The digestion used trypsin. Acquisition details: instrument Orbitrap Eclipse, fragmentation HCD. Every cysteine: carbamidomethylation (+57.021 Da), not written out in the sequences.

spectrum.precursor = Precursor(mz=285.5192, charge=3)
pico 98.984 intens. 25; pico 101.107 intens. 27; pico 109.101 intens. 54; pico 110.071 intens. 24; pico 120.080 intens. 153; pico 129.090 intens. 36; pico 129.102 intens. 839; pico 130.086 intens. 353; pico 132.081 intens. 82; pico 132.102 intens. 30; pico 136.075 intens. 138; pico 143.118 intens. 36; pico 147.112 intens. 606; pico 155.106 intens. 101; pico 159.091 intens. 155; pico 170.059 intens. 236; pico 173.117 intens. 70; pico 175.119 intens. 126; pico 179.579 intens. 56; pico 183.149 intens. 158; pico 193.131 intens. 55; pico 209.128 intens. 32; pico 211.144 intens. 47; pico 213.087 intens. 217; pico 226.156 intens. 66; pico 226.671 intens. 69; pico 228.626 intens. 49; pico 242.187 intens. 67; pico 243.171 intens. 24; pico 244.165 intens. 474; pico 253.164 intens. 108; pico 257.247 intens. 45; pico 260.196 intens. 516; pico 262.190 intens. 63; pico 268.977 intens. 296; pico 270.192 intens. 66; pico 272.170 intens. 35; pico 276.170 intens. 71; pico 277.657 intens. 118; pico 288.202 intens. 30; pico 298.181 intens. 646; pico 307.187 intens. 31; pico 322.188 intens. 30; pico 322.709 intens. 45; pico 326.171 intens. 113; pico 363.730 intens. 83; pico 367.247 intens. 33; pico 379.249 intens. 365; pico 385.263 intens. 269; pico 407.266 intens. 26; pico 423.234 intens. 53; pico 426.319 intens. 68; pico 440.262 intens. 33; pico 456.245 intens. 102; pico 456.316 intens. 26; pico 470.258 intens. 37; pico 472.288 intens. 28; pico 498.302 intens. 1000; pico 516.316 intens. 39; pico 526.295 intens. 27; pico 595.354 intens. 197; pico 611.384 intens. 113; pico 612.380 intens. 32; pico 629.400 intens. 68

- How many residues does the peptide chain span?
  7 residues long.

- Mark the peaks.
  147.112 -> y1+, 260.196 -> y2+, 322.709 -> y5++, 379.249 -> y6++, 211.144 -> b2+, 367.247 -> b3+, 595.354 -> b5+, 298.181 -> b5++, 129.102 -> y1-H2O+, 130.086 -> y1-NH3+, 242.187 -> y2-H2O+, 243.171 -> y2-NH3+, 193.131 -> b2-H2O+, 175.119 -> b3-H2O++, 183.149 -> a2+, 498.302 -> internal LRLD, 101.107 -> immonium K

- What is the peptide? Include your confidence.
  PLRLDIK
Chance of being right: 98%

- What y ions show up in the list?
  y1, y2, y5 and y6.

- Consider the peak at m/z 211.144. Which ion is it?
  At m/z 211.144 the ion is b2+, which denotes the first 2 residues (PL), charge 1+.